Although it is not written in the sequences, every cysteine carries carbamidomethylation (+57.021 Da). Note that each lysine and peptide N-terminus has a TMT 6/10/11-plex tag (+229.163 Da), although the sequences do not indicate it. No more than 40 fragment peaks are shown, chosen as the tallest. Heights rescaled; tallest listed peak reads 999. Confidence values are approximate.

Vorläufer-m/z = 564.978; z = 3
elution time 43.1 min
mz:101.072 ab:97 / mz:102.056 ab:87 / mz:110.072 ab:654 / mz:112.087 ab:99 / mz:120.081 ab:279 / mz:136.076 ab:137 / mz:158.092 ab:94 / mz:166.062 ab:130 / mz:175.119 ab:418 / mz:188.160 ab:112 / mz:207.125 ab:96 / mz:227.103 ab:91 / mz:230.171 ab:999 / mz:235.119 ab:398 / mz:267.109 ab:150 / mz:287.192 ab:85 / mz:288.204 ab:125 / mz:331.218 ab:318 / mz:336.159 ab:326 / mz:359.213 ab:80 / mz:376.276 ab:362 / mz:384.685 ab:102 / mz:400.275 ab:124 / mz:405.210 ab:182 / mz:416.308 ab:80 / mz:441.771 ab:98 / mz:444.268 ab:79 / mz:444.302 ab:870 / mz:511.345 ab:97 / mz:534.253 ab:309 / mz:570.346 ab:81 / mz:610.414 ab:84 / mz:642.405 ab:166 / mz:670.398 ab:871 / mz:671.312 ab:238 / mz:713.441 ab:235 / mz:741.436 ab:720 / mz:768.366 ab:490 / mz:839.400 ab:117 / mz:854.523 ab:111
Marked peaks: 175.12 -> y1 +R | 405.21 -> y3 +TE | 534.25 -> y4 +E | 671.31 -> y5 +H | 336.16 -> y5++ | 768.37 -> y6 +P | 384.69 -> y6++ | 839.40 -> y7 +A | 331.22 -> b1 +T | 444.30 -> b2 +L | 670.40 -> b4 +PE | 741.44 -> b5 +A | 854.52 -> b6 +L | 158.09 -> y1-NH3 | 416.31 -> a2 | 642.41 -> a4 | 713.44 -> a5 | 207.13 -> internal PH-CO | 227.10 -> internal PE | 235.12 -> internal PH | 267.11 -> internal HE | 102.06 -> imm E | 110.07 -> imm H | 112.09 -> imm R-NH3 | 230.17 -> tag ion
Ranked matches:
1. TLPEALAPHETER	99%
Modifications: only the fixed ones; Chemical formula: C71[13C]4H122N19[15N]O24; Bond coverage: 10 of 12

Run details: The sample was sourced from Mus musculus. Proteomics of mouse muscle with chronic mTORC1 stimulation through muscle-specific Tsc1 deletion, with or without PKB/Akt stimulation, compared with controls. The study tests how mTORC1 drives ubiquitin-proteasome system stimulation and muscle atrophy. Recorded for this sample: material: skeletal muscle. Digest: trypsin. Acquisition instrument: Q Exactive HF.